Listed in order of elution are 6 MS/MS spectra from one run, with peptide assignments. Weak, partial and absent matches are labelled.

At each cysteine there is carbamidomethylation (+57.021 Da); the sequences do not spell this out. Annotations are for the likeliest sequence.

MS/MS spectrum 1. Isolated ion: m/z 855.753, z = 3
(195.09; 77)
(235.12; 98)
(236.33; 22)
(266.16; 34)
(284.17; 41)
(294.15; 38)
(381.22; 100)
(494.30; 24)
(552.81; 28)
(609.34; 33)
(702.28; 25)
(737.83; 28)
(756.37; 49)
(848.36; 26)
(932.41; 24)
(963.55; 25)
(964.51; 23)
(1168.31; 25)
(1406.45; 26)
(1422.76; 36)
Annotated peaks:
y2 284.17
y3 381.22
y4 494.30
y5 609.34
y8 963.55
b2 195.09
b3 294.15
b7 756.37
a3 266.16
int(PH) 235.12
Top candidate: HGVM[Oxidation]TTIHSYTNDQQLLDLPHK as its M+1 isotope [0.85]
Theoretical neutral mass: 2563.2489 Da
Intensity explained: 66%
Source protein: Glyceraldehyde-3-phosphate dehydrogenase (gapA, A0A0K2G8Y1)

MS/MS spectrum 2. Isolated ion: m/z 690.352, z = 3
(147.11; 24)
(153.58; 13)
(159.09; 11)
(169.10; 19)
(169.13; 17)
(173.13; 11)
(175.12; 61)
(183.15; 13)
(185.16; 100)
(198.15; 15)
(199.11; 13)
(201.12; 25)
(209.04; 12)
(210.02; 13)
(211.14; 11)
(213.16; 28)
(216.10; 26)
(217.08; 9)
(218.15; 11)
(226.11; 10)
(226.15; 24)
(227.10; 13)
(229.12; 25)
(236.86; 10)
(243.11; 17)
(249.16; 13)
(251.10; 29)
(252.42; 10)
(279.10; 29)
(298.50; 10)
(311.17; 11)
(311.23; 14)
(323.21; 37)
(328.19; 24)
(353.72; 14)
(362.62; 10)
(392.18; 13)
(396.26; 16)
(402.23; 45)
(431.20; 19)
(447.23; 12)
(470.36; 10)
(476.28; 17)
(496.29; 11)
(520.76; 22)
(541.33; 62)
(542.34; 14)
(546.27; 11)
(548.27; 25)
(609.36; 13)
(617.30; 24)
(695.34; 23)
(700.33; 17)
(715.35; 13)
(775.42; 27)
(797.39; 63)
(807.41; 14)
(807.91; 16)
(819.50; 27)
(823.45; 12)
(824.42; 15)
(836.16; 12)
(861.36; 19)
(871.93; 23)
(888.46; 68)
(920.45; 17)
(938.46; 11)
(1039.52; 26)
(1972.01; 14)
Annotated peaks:
y1 175.12
y4 546.27
y5 617.30
y7++ 431.20
y13++ 807.41
y14++ 871.93
y15++ 920.45
b2 229.12
y6-CH4SO 700.33
y7-CH4SO 797.39
y15-CH4SO++ 888.46
b16-H2O++ 938.46
a2 201.12
y13++ isotope 807.91
Top candidate: IDPELRLPLCPM[Oxidation]AQENR as its M+1 isotope [0.65]

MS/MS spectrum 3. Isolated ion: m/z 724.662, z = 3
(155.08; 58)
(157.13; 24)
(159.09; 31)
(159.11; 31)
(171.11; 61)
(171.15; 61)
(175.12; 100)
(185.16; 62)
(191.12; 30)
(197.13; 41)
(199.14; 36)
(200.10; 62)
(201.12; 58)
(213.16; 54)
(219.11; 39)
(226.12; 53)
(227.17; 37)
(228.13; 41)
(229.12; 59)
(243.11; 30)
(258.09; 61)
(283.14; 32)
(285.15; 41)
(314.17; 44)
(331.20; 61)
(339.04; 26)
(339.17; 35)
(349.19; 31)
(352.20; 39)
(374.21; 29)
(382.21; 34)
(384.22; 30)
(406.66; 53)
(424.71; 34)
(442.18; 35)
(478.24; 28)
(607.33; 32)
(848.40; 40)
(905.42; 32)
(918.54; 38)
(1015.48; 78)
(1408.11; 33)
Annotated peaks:
y3 349.19
y4 478.24
y7 848.40
y7++ 424.71
y8 905.42
b2 229.12
a2 201.12
Top candidate: IDDYSAM[Oxidation]AIAGAAGPCIEMAK as its M+1 isotope [0.90]
Theoretical neutral mass: 2169.9745 Da
Intensity explained: 15%
Source protein: Proteasome subunit beta (prcB, A0A0K2GG69)

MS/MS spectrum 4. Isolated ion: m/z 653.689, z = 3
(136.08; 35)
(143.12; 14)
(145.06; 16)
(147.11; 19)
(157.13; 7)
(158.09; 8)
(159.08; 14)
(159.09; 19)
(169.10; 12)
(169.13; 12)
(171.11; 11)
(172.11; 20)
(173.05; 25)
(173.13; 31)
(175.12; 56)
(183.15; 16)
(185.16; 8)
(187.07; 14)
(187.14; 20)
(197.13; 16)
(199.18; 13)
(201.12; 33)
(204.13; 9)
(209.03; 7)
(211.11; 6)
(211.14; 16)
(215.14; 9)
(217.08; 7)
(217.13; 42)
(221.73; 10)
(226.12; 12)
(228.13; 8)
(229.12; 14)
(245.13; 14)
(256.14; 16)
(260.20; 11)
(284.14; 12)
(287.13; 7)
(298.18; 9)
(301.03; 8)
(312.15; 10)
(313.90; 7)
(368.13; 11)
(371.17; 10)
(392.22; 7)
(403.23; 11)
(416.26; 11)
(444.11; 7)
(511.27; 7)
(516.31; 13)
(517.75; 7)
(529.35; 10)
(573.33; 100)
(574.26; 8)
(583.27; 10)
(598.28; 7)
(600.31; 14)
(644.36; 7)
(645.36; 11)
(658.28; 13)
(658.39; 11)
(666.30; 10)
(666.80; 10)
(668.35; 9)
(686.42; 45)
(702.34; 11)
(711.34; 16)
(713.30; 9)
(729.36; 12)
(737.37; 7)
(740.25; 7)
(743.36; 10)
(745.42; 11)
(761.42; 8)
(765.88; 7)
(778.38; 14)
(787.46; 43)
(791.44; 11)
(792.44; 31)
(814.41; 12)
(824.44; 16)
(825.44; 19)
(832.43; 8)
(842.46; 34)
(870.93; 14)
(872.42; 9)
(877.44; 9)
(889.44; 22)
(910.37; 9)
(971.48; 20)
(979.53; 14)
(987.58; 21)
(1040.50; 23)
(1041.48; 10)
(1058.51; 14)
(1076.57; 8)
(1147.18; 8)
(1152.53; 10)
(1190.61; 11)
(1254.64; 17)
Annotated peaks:
y1 175.12
y3 403.23
y4 516.31
y5 573.33
y6 686.42
y7 787.46
y9 987.58
b2 229.12
b6 729.36
b8 971.48
b9 1058.51
y1-NH3 158.09
y2-NH3 287.13
b2-H2O 211.11
b3-H2O 312.15
b5-H2O 583.27
b6-H2O 711.34
b9-H2O 1040.50
b9-NH3 1041.48
b11-H2O 1254.64
a2 201.12
precursor++ 979.53
Top candidate: EVTRDQLESLTIGLVER as its M+1 isotope [0.99]
Theoretical neutral mass: 1957.0480 Da
Intensity explained: 33%
Source protein: Chaperone protein DnaK (dnaK, A0A0K2GIK4)

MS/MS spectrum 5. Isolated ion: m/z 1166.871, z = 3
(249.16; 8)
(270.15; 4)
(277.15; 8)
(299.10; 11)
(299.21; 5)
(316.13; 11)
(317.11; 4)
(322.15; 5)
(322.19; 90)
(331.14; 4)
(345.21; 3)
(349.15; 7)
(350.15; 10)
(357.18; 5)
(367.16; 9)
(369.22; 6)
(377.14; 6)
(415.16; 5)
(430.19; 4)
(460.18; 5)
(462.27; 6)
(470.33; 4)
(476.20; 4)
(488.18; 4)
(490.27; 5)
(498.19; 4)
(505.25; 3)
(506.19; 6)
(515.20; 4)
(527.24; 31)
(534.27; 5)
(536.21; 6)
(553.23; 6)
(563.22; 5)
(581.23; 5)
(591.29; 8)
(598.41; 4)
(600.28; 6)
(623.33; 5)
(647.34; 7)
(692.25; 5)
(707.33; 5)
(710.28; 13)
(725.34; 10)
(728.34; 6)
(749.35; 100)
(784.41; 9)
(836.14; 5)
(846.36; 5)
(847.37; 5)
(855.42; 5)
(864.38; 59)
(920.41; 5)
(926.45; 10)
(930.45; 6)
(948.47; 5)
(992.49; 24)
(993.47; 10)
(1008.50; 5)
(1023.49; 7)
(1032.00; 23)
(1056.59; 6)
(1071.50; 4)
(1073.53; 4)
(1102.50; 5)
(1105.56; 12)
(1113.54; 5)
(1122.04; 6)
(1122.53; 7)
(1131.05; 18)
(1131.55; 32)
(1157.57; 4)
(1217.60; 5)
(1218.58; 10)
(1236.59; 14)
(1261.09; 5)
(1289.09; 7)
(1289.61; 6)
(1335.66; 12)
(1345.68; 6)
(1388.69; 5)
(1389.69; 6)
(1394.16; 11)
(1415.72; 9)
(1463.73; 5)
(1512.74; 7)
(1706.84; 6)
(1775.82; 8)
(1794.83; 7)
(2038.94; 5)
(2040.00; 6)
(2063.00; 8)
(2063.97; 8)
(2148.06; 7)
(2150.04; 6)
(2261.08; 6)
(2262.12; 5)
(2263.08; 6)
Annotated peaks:
y2 322.19
y4 534.27
y5 591.29
y7 749.35
y8 864.38
y9 992.49
y10 1105.56
y11 1236.59
y12 1335.66
y13 1463.73
y15 1706.84
y19 2063.00
y19++ 1032.00
y21 2261.08
y21++ 1131.05
y25++ 1289.09
y27++ 1394.16
b5 581.23
b6 710.28
b8 920.41
y8-H2O 846.36
y8-NH3 847.37
y11-H2O 1218.58
y16-H2O 1775.82
y19-NH3++ 1023.49
y20-H2O++ 1073.53
y21-H2O++ 1122.04
y21-NH3++ 1122.53
b4-H2O 377.14
b5-H2O 563.22
a5 553.23
int(TPA) 270.15
int(WE) 316.13
int(GSGD) 317.11
int(SGW) 331.14
int(YW) 350.15
int(PATS) 357.18
int(PLGSGD) 527.24
int(PATSGW) 600.28
y21++ isotope 1131.55
Top candidate: GSSYWEPLGSGDPTPATSGWQVMIKN[Deamidated]GTGPDFR as its M+2 isotope [0.90]
Theoretical neutral mass: 3495.6041 Da
Intensity explained: 64%
Source protein: Plastocyanin-like domain-containing protein (NITMOv2_3660, A0A0K2GHG0)

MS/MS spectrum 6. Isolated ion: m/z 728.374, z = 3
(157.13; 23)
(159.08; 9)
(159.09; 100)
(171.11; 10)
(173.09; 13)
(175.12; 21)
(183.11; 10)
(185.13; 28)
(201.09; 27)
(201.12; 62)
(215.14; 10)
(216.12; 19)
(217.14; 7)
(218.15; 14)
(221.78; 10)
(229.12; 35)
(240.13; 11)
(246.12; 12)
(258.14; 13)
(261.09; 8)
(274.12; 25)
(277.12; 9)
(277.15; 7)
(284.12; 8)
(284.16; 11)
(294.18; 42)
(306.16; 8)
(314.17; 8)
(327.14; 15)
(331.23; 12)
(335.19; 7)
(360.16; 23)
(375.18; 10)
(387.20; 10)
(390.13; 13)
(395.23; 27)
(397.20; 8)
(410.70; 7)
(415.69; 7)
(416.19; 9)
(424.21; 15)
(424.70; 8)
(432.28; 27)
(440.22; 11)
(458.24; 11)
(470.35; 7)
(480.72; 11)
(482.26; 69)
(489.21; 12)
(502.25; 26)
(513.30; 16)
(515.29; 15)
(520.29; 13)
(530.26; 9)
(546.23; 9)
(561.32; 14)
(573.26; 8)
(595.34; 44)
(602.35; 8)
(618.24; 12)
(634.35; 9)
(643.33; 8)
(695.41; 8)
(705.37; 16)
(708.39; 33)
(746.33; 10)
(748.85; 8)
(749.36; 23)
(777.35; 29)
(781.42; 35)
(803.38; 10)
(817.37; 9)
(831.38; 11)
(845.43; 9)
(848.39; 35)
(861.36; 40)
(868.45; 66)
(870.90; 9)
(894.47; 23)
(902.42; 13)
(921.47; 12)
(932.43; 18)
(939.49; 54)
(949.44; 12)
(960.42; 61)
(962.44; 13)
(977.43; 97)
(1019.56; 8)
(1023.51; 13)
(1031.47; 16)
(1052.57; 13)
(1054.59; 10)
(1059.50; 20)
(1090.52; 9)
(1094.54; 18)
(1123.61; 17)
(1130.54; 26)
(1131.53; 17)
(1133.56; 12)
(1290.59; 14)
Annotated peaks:
y2 294.18
y3 395.23
y4 482.26
y5 595.34
y6 781.42
y7 868.45
y8 939.49
y9 1052.57
y10 1123.61
b2 229.12
b3 360.16
b4 489.21
b5 618.24
b6 746.33
b7 861.36
b8 960.42
b8++ 480.72
b9 1059.50
b9++ 530.26
b10 1130.54
y2-NH3 277.15
y8-H2O 921.47
a2 201.12
a8 932.43
int(AL-CO) 157.13
int(AS) 159.08
int(VA) 171.11
int(AL) 185.13
int(EK-H2O) 240.13
int(SW-CO) 246.12
int(EK) 258.14
int(ME) 261.09
int(SW) 274.12
int(DVV) 314.17
int(MEE) 390.13
int(LASW) 458.24
Imm-W 159.09
Top candidate: DLMEEKDVVALASWLSTFK as its M+1 isotope [0.99]
Theoretical neutral mass: 2181.1028 Da
Intensity explained: 52%
Source protein: Putative Monoheme cytochrome c (NITMOv2_0733, A0A0K2G8I5)

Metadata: The sample analysed here came from Nitrospira moscoviensis. Sample details: run type: fraction series; strain: M-1; genome: NZ_CP011801.1; material: cells; medium: NOB mineral salts medium with nitrite; setting: membrane bioreactor, steady state; extract: soluble protein fraction, high pH reversed-phase fractionated; fraction: high pH fraction 6. Peptides were generated by digestion with trypsin. Analysis was carried out on Q Exactive.